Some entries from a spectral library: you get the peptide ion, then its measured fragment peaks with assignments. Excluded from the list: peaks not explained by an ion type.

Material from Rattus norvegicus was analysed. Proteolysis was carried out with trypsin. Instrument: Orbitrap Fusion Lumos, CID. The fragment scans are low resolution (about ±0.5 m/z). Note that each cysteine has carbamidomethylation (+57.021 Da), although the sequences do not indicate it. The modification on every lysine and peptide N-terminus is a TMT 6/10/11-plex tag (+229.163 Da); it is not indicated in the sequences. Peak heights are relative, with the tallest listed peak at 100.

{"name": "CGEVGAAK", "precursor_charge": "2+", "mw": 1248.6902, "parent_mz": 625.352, "peakList": [[376.27, 2, "y1+"], [575.81, 100, "y4+"], [616.42, 8, "precursor-H2O++"], [675.36, 53, "b4+"]]}
Certainty: 0.90